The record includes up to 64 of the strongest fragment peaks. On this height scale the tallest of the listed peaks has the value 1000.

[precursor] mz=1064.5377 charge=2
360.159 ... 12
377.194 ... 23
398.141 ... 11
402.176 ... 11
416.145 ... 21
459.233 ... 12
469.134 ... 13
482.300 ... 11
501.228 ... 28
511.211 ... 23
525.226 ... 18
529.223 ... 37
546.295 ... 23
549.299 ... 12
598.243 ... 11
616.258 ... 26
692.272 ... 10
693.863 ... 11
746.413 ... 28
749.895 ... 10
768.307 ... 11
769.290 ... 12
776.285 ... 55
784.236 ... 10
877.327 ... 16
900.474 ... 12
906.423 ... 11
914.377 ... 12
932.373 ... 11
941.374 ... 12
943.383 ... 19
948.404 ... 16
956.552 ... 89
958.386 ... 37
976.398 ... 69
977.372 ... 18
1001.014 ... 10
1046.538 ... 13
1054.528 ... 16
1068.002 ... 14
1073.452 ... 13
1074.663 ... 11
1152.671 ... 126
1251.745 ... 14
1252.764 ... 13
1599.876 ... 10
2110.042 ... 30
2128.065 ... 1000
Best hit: EGNDLSC[Carbamidomethyl]TVPVPLSLAVSGGR [high, 99%]
Mods: carbamidomethylation on C7; Molecular formula: C89H150N26O32S; Matched intensity: 80%; Bonds covered: 10 of 20; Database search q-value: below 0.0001; Taxon: Akkermansia muciniphila; Precursor neutral mass: 2127.061 Da; Residues whose order the peaks leave open: E1-D4, P12-L13, S14-L15, A16-R21
Peak assignments: 546.295 (y6), 746.413 (y8), 956.552 (y10), 1152.671 (y12), 1251.745 (y13), 416.145 (b4), 529.223 (b5), 616.258 (b6), 776.285 (b7), 877.327 (b8), 976.398 (b9), 1073.452 (b10), 511.211 (b5-18), 598.243 (b6-18), 958.386 (b9-18), 501.228 (a5), 948.404 (a9), 2128.065 (precursor)

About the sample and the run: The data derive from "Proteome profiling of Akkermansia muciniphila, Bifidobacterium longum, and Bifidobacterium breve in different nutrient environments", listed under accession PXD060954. The sample was taken from Akkermansia muciniphila ATCC BAA-835. The study asks how glycans shape growth and protein expression of Akkermansia muciniphila, Bifidobacterium breve and Bifidobacterium longum in monoculture and pairwise co-culture. Cultures were grown anaerobically for 24 h in BHI base medium alone or with glucose + N-acetylglucosamine, mucin or arabinoxylan, with three biological replicates each, and analysed by label-free proteomics. For digestion, trypsin was used. Data were collected on timsTOF Pro.